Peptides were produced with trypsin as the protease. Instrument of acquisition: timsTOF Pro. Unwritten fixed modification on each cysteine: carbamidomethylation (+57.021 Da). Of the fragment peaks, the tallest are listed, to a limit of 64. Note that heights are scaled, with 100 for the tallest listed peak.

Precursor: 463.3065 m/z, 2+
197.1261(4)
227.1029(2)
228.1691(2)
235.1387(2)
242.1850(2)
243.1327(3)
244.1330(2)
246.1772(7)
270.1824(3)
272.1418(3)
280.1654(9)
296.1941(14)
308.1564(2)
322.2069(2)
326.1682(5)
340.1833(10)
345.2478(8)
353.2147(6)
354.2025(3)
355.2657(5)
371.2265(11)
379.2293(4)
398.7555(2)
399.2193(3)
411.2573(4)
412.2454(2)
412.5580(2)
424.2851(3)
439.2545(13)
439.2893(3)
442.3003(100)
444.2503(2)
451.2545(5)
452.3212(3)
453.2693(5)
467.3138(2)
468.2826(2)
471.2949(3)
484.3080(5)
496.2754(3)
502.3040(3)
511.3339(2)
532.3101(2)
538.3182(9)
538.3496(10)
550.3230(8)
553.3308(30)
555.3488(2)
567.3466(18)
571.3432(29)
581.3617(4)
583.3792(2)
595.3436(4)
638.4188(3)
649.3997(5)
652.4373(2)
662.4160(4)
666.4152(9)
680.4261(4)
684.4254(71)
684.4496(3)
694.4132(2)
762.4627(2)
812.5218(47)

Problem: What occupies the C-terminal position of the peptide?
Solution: Lysine [K].

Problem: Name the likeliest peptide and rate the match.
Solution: IKLEPVVK
Confidence: very high
Alternative assignments: none

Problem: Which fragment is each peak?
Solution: 197.1261: internal PV, 227.1029: internal EP, 228.1691: y2-H2O, 242.1850: b2, 243.1327: internal LE, 246.1772: y2, 296.1941: internal PVV, 308.1564: internal EPV-H2O, 326.1682: internal EPV, 340.1833: internal LEP, 345.2478: y3, 353.2147: internal KLE-H2O, 355.2657: b3, 371.2265: internal KLE, 439.2545: internal LEPV, 442.3003: y4, 468.2826: internal KLEP, 484.3080: b4, 553.3308: y5-H2O, 571.3432: y5, 581.3617: b5, 652.4373: a6, 662.4160: b6-H2O, 666.4152: y6-H2O, 680.4261: b6, 684.4254: y6, 762.4627: b7-NH3, 812.5218: y7

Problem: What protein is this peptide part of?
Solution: Apolipoprotein A-Ib (A0A8C1VKP5, Cyprinus carpio), residues 167 to 174; it is shared, with other genes numbering 6.

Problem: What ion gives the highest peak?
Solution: The m/z 442.3003 peak is y4, meaning the last 4 residues (PVVK), charge 1+.